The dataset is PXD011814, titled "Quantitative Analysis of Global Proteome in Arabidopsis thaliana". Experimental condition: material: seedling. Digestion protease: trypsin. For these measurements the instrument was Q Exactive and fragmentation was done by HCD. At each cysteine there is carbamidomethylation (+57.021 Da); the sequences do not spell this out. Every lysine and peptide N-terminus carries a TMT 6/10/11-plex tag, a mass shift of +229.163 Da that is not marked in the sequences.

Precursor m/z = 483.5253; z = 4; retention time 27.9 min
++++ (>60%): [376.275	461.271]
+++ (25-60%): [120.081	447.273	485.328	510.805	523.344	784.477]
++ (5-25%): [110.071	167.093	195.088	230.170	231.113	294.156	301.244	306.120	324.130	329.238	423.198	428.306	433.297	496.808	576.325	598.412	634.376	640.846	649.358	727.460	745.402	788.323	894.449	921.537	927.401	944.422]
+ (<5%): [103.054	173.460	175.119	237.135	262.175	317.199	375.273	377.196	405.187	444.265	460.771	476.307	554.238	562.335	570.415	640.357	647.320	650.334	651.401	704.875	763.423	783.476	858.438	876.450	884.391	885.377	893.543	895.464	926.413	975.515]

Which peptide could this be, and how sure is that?
VVGLEGHVMEQFK
Assignment confidence: firm
Other possibilities: none in contention

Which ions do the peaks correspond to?
376.275 y1, 523.344 y2, 262.175 y2^2, 651.401 y3, 329.238 b1, 428.306 b2, 485.328 b3, 598.412 b4, 727.460 b5, 784.477 b6, 921.537 b7, 461.271 b7^2, 510.805 b8^2, 576.325 b9^2, 640.846 b10^2, 704.875 b11^2, 634.376 y3-NH3, 763.423 y4-NH3, 301.244 a1, 570.415 a4, 893.543 a7, 167.093 int(GH-CO), 195.088 int(GH), 237.135 int(HV), 294.156 int(GHV), 306.120 int(EGH-H2O), 324.130 int(EGH), 423.198 int(EGHV), 110.071 imm. H, 120.081 imm. F, 230.170 cleaved tag

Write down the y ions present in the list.
y1, y2 and y3.

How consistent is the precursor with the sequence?
Expected m/z 483.5261; deviation -1.6 ppm.

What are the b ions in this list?
b1, b2, b3, b4, b5, b6, b7, b8, b9, b10 and b11.

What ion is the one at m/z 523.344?
Ion y2 is the peak at m/z 523.344: the last 2 residues (FK), charge 1+.